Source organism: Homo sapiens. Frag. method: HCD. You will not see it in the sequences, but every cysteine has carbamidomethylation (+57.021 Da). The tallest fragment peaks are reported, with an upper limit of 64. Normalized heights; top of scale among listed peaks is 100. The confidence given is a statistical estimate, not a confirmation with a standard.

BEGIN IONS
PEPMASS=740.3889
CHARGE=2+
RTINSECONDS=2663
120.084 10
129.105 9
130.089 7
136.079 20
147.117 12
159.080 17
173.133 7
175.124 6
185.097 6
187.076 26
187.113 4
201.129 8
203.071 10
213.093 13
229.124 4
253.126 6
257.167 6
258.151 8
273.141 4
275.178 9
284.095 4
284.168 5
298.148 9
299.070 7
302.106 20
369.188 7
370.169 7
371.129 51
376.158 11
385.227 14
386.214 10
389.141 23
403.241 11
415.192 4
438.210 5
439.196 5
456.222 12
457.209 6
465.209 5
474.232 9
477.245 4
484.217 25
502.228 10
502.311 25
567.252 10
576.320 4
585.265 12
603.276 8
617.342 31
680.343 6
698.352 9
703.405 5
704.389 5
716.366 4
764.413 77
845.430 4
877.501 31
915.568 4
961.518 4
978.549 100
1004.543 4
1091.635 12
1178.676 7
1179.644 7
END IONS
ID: [+43.0058]-EESLTIFVDKQK [0.90]
Modified residues: carbamylation on the N-terminus | Calculated monoisotopic mass: 1478.7617 Da | Error: +1.1 ppm | Protein: BMP/retinoic acid-inducible neural-specific protein 2 (BRINP2, Q9C0B6) | Location: 155-166 | Taxon: Homo sapiens | Neutral mass: 1478.763 Da | Residues whose order the peaks leave open: E1-E2, I6-K12
Assignments: 978.549 y8, 877.501 y7, 1091.635 y9, 1178.676 y10, 961.518 y8-NH3